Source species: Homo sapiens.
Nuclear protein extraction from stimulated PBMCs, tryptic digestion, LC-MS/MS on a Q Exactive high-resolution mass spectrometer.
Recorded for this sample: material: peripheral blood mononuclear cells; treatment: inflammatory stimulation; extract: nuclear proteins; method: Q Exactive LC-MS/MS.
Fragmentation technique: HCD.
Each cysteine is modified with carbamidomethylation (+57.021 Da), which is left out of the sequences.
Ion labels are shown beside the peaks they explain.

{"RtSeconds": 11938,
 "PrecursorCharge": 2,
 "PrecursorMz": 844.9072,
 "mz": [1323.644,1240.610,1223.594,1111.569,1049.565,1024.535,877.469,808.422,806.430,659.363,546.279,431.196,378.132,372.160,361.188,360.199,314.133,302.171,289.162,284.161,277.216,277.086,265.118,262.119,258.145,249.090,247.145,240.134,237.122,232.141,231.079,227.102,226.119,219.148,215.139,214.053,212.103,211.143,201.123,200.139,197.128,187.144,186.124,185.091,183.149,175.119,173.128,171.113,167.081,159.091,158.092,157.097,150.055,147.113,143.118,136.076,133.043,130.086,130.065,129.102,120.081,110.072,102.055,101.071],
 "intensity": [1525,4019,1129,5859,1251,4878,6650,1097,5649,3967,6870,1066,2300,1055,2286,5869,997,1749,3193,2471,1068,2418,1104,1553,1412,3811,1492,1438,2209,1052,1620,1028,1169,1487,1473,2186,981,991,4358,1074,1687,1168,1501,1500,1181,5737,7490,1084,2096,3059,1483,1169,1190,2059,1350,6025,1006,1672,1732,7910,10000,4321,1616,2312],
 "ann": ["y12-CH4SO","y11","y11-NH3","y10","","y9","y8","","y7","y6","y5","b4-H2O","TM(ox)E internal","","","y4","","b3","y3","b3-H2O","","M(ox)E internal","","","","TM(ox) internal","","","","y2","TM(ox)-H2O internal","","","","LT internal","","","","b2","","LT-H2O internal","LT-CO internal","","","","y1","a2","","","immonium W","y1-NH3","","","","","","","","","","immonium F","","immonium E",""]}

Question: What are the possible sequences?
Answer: SLTM(ox)ESFAFLWAGGR
Confidence: 99%
Alternatives: nothing close

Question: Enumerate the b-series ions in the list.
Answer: b2 and b3.

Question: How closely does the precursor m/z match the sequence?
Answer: The theoretical m/z is 844.9087, which gives an error of -1.8 ppm.